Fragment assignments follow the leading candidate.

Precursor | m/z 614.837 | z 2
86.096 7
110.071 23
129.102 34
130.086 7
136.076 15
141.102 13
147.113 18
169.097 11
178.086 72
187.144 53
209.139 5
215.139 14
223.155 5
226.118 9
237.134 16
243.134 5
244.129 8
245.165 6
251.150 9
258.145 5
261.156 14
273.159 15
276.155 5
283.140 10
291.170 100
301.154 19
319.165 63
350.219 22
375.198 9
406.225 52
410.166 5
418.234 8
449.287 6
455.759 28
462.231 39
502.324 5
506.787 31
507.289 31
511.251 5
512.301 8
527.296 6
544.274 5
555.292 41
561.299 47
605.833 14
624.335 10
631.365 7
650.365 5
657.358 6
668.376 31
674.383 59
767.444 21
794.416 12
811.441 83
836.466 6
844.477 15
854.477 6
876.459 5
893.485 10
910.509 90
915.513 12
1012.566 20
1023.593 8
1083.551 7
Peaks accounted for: 86.096 L/I immonium | 110.071 H immonium | 129.102 y1-H2O+ | 130.086 y1-NH3+ | 136.076 Y immonium | 147.113 y1+ | 178.086 a1+ | 209.139 internal VH-CO | 223.155 internal HL-CO | 237.134 internal VH | 244.129 y2-NH3+ | 251.150 internal HL | 261.156 y2+ | 291.170 a2+ | 301.154 b2-H2O+ | 319.165 b2+ | 350.219 internal IVH | 375.198 y3+ | 406.225 y7++ | 418.234 b3+ | 449.287 internal VHLV | 455.759 y8++ | 462.231 y4+ | 512.301 y9++ | 527.296 a4+ | 544.274 y5-NH3+ | 555.292 b4+ | 561.299 y5+ | 605.833 prec-H2O++ | 650.365 b5-H2O+ | 657.358 y6-NH3+ | 668.376 b5+ | 674.383 y6+ | 767.444 b6+ | 794.416 y7-NH3+ | 811.441 y7+ | 836.466 b7-H2O+ | 854.477 b7+ | 893.485 y8-NH3+ | 910.509 y8+ | 1023.593 y9+
Proposed sequence: (+42.01)-YIVHLVSNNK - probable
Chemical formula: C56H89N15O16
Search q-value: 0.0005
Protein: RagB/SusD family nutrient uptake outer membrane protein (CUB97_06185, A0A2M8M9H4)
Species: Prevotella intermedia
Residues whose order the peaks leave open: none

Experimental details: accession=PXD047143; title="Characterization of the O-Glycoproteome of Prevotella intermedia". This one is from Prevotella intermedia ATCC 25611 = DSM 20706. The sample: strain: ATCC 25611. The digestion used trypsin. The instrument in this experiment was Orbitrap Fusion Lumos.